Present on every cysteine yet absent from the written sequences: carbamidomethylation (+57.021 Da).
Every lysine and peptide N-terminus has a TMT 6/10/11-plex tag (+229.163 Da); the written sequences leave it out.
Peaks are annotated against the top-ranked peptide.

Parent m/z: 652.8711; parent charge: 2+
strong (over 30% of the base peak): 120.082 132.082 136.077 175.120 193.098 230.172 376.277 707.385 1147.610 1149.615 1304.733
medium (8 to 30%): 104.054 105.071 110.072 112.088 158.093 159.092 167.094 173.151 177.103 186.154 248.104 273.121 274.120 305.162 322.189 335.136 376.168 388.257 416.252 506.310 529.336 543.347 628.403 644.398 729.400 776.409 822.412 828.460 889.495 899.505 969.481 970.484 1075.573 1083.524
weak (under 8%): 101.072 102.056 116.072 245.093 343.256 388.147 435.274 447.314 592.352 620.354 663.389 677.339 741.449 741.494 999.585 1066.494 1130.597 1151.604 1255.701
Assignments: y1 +R = 175.12 | y6 = 677.34 | y7 +V = 776.41 | y8 +L = 889.50 | b1 +W = 416.25 | b2 +L = 529.34 | b3 +V = 628.40 | b4 +I = 741.49 | b7 +SNG = 999.59 | y1-NH3 = 158.09 | y5-NH3++ = 274.12 | a1 = 388.26 | prec = 1304.73 | M immonium = 104.05 | R-NH3 immonium = 112.09 | W immonium = 159.09 | cleaved tag = 230.17
Possible sequences: {"WLVISNGMR": "99%"}
Modified residues: only the fixed ones; Formula: C56[13C]4H98N15[15N]O14S; Theoretical neutral mass: 1303.7274 Da; Mass error: +0.2 ppm; Intensity explained: 36%; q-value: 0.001; From protein: Outer membrane protein assembly factor BamC (bamC, Q0KCC5); Location: 117-125; Species: Cupriavidus necator

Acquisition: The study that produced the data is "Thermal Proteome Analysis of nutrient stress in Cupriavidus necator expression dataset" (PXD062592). organism=Cupriavidus necator H16. The sample: strain: H16; material: cells. Proteolysis was carried out with trypsin. The mass spectrometer used for acquisition was Q Exactive. These are deconvoluted peaks, so an ion of higher charge, the precursor included, can appear at its 1+ m/z.